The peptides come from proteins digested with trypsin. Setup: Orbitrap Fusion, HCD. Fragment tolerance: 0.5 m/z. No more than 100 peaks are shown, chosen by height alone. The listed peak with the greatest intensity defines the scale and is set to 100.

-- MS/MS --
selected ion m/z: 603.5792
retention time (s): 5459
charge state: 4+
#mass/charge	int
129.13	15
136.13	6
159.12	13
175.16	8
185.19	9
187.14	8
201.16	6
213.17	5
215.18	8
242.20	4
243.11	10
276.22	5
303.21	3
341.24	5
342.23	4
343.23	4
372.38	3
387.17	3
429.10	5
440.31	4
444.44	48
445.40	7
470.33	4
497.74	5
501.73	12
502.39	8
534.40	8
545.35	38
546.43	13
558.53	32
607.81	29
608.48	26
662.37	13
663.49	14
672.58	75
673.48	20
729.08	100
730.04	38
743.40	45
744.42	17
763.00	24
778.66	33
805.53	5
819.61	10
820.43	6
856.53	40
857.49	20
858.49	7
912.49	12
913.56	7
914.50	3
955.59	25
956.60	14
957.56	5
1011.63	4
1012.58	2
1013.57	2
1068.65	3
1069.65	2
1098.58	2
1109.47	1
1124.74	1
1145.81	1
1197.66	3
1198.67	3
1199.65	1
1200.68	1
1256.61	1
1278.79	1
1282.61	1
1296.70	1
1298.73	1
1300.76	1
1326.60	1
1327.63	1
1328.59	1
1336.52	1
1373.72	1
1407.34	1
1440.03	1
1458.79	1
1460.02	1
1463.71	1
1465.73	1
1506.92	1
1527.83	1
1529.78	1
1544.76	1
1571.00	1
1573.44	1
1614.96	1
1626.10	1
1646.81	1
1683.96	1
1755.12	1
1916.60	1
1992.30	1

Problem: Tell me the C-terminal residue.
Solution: Arginine, written R.

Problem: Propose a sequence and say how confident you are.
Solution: KVIEASDIVLEVLDARDPLGCR
Conf.: 0.99

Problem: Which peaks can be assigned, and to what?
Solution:
mz,ion
175.16,y1
545.35,y5
444.44,y8^2+
501.73,y9^2+
558.53,y10^2+
607.81,y11^2+
672.58,y12^2+
729.08,y13^2+
778.66,y14^2+
341.24,b3
470.33,b4
743.40,b7
372.38,b7^2+
856.53,b8
429.10,b8^2+
955.59,b9
1068.65,b10
763.00,b14^2+
663.49,y12-18^2+
546.43,y5 13C
744.42,b7 13C
857.49,b8 13C
956.60,b9 13C
1069.65,b10 13C

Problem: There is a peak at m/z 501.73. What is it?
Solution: The peak at m/z 501.73 belongs to y9^2+, i.e. the last 9 residues (DARDPLGCR), charge 2+.

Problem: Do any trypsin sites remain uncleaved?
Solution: The sequence shows 2: after K1 and R16.

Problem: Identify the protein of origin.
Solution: Guanine nucleotide-binding protein-like 3 (Gnl3, Q8CI11), residues 134 to 155.